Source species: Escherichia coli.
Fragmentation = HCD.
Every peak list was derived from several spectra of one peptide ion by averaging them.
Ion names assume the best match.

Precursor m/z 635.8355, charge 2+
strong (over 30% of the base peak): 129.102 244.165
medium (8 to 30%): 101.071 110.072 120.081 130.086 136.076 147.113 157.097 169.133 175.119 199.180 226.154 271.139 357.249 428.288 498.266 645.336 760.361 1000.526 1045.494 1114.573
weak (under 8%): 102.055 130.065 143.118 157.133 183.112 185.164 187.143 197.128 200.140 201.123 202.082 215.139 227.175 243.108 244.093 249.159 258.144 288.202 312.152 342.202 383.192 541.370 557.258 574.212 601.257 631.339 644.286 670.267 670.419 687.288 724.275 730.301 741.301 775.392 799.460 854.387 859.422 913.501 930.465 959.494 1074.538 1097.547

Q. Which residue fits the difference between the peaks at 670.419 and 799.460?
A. Observed 129.041, residue mass 129.043, matched to glutamate (E).

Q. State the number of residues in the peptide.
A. The peptide has 11 residues.

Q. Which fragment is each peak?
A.
  102.055 immonium E
  129.102 a1
  130.086 y1-NH3
  147.113 y1
  157.097 b1
  202.082 int(NS)
  226.154 y2-H2O
  244.093 int(NE)
  244.165 y2
  271.139 b2
  357.249 y3
  428.288 y4
  541.370 y5
  601.257 b5
  670.419 y6
  730.301 b6
  799.460 y7
  913.501 y8
  1000.526 y9
  1097.547 y10-NH3
  1114.573 y10

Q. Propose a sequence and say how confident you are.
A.
  [Carbamyl]-INSNEELALPK	99%

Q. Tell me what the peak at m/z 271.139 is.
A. That peak, m/z 271.139, is b2: the first 2 residues (IN), charge 1+.

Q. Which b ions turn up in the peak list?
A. b1, b2, b5 and b6.